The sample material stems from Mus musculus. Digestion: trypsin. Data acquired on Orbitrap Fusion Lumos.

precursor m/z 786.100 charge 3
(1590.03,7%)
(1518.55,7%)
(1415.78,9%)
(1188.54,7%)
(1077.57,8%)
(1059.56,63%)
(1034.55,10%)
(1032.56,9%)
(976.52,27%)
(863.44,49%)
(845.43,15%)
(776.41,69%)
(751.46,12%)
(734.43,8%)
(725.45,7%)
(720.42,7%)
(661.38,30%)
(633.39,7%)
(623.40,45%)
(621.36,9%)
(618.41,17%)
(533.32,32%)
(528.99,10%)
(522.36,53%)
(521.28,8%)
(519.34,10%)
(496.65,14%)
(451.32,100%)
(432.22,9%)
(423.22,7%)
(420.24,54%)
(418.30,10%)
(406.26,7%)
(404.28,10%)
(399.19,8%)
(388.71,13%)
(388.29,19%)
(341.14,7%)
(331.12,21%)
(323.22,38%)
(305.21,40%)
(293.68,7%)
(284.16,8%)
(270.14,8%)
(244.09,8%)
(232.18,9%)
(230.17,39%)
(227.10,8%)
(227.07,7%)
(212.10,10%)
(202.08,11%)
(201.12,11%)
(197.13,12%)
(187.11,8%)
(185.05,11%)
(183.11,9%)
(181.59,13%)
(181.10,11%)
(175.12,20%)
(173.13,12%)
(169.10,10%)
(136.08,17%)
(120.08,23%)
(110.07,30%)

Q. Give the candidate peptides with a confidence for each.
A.
#1 [+304.2071]-DIQDSLTVSNEVQTAK[+304.2071], 99%

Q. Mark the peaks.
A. 169.10 -> internal VS-18, 173.13 -> internal SL-28, 183.11 -> internal SL-18, 187.11 -> internal VS, 201.12 -> internal SL, 202.08 -> internal SN, 244.09 -> internal QD, 305.21 -> tag ion, 331.12 -> internal QDS, 420.24 -> b1, 451.32 -> y1, 522.36 -> y2, 533.32 -> b2, 623.40 -> y3, 633.39 -> a3, 661.38 -> b3, 734.43 -> y4-17, 751.46 -> y4, 776.41 -> b4, 845.43 -> b5-18, 863.44 -> b5, 976.52 -> b6, 1059.56 -> b7-18, 1077.57 -> b7

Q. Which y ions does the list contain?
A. y1, y2, y3 and y4.

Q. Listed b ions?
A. b1, b2, b3, b4, b5, b6 and b7.

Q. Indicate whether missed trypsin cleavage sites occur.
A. No missed sites.